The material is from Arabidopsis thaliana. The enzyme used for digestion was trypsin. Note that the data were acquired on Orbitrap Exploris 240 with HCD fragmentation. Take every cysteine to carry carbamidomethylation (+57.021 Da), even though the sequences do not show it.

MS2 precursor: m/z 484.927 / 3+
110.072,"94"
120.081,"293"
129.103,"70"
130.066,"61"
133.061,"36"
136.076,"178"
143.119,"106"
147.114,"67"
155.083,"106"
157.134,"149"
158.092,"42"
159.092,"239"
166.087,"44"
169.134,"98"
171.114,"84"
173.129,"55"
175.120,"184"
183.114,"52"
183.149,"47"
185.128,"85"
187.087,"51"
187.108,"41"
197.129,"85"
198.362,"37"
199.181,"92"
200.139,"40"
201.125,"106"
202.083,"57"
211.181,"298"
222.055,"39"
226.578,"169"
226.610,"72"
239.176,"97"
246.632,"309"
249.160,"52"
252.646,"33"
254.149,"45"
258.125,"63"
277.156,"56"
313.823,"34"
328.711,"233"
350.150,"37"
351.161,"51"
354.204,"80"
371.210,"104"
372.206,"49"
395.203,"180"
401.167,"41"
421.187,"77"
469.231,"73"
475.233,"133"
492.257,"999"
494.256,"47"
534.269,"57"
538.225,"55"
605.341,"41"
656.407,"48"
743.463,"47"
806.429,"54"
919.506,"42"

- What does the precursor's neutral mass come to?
  Evaluating 3 × (m/z − 1.00728) gives 1451.759 Da.

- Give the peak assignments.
  175.120 [y1 +R], 395.203 [y3 +GY], 492.257 [y4 +P], 246.632 [y4^2+], 605.341 [y5 +L], 806.429 [y7 +SN], 919.506 [y8 +L], 185.128 [b2 +IA], 371.210 [b3 +W], 534.269 [b4 +Y], 158.092 [y1-NH3], 475.233 [y4-NH3], 157.134 [a2], 155.083 [int. PG], 173.129 [int. LS-CO], 183.114 [int. LS-H2O], 201.125 [int. LS], 202.083 [int. SN], 249.160 [int. YL-CO], 258.125 [int. AW], 277.156 [int. YL], 350.150 [int. WY], 421.187 [int. AWY], 136.076 [immonium Y], 159.092 [immonium W]

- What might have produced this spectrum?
  IAWYLSNLPGYR
Probability: 0.99